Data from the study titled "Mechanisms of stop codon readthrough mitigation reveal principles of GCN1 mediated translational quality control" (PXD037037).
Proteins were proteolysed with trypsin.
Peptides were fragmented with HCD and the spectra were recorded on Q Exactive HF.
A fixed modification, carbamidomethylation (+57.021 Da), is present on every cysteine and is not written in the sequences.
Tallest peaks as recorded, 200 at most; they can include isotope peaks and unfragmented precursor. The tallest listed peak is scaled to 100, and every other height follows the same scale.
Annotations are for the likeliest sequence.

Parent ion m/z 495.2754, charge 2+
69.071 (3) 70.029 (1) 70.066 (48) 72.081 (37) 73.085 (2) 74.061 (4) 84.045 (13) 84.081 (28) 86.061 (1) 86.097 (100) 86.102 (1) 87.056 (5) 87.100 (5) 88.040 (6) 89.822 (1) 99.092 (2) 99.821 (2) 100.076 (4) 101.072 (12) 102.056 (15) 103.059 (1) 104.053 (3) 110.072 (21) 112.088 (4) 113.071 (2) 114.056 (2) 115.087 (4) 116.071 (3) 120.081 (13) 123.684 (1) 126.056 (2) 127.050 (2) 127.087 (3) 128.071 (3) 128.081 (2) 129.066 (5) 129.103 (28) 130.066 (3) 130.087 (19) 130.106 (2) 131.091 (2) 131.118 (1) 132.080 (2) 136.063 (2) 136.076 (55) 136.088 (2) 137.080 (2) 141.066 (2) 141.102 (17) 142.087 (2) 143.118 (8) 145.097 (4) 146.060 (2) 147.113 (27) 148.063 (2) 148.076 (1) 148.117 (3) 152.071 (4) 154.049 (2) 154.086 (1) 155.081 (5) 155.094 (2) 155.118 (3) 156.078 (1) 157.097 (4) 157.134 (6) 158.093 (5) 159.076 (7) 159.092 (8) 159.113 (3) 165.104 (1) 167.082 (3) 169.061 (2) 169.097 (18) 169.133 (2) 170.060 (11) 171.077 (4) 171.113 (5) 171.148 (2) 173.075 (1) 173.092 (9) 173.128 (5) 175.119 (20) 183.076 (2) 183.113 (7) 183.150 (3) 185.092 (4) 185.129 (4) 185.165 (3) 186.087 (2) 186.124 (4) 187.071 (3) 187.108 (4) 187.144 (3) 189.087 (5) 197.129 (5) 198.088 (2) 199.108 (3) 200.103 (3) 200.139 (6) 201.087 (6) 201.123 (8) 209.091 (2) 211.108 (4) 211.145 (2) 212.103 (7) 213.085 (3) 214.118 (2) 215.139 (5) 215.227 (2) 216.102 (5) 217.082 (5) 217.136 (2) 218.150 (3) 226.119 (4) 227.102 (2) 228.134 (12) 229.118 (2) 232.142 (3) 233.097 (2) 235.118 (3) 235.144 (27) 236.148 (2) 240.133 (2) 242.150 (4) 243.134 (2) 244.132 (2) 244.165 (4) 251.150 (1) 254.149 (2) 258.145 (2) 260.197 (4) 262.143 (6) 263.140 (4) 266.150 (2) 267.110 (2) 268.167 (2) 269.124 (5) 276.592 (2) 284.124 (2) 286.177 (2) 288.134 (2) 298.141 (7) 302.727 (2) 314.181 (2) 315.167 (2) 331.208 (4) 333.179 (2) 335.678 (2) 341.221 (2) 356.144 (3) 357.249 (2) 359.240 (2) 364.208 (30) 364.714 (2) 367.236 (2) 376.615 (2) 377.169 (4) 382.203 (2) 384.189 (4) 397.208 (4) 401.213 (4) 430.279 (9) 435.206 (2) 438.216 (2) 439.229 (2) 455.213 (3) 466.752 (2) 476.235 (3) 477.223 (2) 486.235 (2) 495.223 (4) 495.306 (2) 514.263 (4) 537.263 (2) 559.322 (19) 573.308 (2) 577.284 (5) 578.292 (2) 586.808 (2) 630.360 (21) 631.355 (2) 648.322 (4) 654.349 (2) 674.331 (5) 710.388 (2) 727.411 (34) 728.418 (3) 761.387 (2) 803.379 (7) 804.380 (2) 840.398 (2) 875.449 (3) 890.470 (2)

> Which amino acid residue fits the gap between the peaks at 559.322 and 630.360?
The two peaks differ by 71.038; this matches alanine (A), residue mass 71.037.

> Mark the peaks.
70.066 imm. P
72.081 imm. V
73.085 imm. V 13C
84.045 imm. E-H2O
102.056 imm. E
103.059 imm. E 13C
112.088 imm. R-NH3
136.076 imm. Y
137.080 imm. Y 13C
158.093 y1-NH3
175.119 y1
232.142 y2
235.144 a2
236.148 a2 13C
263.140 b2
298.141 int PAE
314.181 y3-NH3
331.208 y3
364.208 y7^2
364.714 y7^2 13C
397.208 int PAEV
430.279 y4
559.322 y5
630.360 y6
710.388 y7-NH3
727.411 y7
728.418 y7 13C
890.470 y8

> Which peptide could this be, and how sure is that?
VYPAEVVGR (99%)

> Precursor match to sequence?
Error in ppm: +2.1 (calculated m/z 495.2744).